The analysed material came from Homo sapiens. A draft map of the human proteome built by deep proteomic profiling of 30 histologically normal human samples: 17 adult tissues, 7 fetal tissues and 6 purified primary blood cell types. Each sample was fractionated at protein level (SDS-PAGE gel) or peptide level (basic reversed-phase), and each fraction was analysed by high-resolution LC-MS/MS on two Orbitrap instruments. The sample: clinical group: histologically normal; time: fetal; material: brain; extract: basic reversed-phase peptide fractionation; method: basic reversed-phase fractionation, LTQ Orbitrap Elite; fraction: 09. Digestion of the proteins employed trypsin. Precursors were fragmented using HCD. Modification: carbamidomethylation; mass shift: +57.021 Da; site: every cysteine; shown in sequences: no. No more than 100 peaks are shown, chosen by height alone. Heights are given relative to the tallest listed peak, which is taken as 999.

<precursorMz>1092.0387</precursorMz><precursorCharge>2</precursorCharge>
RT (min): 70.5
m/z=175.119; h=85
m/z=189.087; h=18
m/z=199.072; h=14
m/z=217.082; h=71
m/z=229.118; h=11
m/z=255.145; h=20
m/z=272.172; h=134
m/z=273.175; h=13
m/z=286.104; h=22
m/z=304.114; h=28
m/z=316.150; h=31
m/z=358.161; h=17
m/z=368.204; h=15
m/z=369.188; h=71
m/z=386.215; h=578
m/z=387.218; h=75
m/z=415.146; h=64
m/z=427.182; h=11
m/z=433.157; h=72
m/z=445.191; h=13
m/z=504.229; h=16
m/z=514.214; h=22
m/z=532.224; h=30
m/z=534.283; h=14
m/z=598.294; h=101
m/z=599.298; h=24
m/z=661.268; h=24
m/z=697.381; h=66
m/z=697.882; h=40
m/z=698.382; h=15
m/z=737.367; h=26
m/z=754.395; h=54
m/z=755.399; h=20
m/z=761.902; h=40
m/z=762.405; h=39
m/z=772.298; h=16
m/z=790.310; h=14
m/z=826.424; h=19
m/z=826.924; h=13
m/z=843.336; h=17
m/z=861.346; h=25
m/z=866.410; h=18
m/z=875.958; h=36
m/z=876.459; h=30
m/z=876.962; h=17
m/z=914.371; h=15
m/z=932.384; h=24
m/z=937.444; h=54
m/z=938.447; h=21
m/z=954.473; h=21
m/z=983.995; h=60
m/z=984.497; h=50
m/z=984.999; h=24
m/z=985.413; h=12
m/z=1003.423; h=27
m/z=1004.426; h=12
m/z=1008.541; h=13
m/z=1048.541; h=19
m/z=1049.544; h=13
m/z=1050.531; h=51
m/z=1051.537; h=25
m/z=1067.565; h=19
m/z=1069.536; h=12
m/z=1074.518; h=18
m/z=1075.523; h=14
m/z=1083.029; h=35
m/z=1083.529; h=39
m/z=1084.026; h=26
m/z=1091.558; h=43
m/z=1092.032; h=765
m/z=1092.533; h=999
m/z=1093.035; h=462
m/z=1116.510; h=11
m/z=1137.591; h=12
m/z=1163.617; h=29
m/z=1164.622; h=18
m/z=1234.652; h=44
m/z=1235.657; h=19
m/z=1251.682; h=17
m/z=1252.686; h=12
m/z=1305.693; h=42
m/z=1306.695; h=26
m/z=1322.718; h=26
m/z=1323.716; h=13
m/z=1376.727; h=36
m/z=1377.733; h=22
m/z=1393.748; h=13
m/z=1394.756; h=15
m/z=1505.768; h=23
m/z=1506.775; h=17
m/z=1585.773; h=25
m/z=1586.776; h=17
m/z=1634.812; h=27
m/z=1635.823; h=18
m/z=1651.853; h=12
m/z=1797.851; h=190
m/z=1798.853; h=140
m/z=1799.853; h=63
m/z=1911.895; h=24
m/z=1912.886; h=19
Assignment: SESEVEEAAAIIAQ[+0.9840]RPDNPR
Probability: 99%
Mass error: +5.8 ppm
Intensity explained: 97%
Species: Homo sapiens
Precursor neutral mass: 2182.063 Da
Residues whose order the peaks leave open: S1-E2, A13-Q14, P16-D17
Assignments:
  175.119 y1
  189.087 a2
  199.072 b2-18
  217.082 b2
  229.118 int. EV
  255.145 y2-17
  272.172 y2
  273.175 y2+i
  286.104 b3-18
  304.114 b3
  316.150 int. SEV
  358.161 int. EVE
  368.204 y3-18
  369.188 y3-17
  386.215 y3
  387.218 y3+i
  415.146 b4-18
  433.157 b4
  445.191 int. ESEV
  504.229 a5
  514.214 b5-18
  532.224 b5
  598.294 y5
  599.298 y5+i
  661.268 b6
  697.381 y13^2
  697.882 y13^2+i
  698.382 y13^2+2i
  737.367 y6-17
  754.395 y6
  755.399 y6+i
  761.902 y14^2
  762.405 y14^2+i
  772.298 b7-18
  790.310 b7
  826.424 y15^2
  826.924 y15^2+i
  843.336 b8-18
  861.346 b8
  866.410 y7-17
  875.958 y16^2
  876.459 y16^2+i
  876.962 y16^2+2i
  914.371 b9-18
  932.384 b9
  937.444 y8-17
  938.447 y8-17+i
  954.473 y8
  983.995 y18^2
  984.497 y18^2+i
  984.999 y18^2+2i
  985.413 b10-18
  1003.423 b10
  1004.426 b10+i
  1050.531 y9-17
  1051.537 y9-17+i
  1067.565 y9
  1083.029 parent-18^2
  1083.529 parent-18^2+i
  1084.026 parent-18^2+2i
  1092.032 parent^2
  1092.533 parent^2+i
  1093.035 parent^2+2i
  1116.510 b11
  1163.617 y10-17
  1164.622 y10-17+i
  1234.652 y11-17
  1235.657 y11-17+i
  1251.682 y11
  1252.686 y11+i
  1305.693 y12-17
  1306.695 y12-17+i
  1322.718 y12
  1323.716 y12+i
  1376.727 y13-17
  1377.733 y13-17+i
  1393.748 y13
  1394.756 y13+i
  1505.768 y14-17
  1506.775 y14-17+i
  1585.773 b15
  1586.776 b15+i
  1634.812 y15-17
  1635.823 y15-17+i
  1651.853 y15
  1797.851 b17
  1798.853 b17+i
  1799.853 b17+2i
  1911.895 b18
  1912.886 b18+i